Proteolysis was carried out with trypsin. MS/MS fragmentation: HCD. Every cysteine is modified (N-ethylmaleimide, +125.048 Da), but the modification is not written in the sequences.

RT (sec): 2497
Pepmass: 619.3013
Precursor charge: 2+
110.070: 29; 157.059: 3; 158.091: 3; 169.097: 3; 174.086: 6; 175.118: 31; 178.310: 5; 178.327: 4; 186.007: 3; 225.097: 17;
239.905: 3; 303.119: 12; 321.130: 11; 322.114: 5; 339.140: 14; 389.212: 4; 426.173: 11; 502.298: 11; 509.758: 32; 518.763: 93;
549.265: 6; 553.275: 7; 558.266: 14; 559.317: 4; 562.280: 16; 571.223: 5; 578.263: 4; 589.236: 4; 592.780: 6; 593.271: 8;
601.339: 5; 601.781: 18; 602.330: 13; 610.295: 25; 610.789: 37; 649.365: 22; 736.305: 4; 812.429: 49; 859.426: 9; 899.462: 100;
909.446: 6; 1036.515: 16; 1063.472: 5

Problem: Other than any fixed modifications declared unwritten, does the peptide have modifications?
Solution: No, none.

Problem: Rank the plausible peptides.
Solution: NSHSYFLVDR, 0.99

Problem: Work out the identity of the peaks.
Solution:
- y7, 899.46
- y8++, 518.76
- y6, 812.43
- p-NH3++, 610.79
- y8-H2O++, 509.76
- y1, 175.12
- immonium H, 110.07
- p-H2O++, 610.30
- y5, 649.37
- int(SH), 225.10
- y9++, 562.28
- y8, 1036.52
- b3, 339.14
- y4, 502.30
- b4, 426.17
- b3-H2O, 321.13
- y9-H2O++, 553.28
- a2, 174.09
- b3-NH3, 322.11
- b5-H2O, 571.22
- y3, 389.21
- b5, 589.24
- b6, 736.31
- y1-NH3, 158.09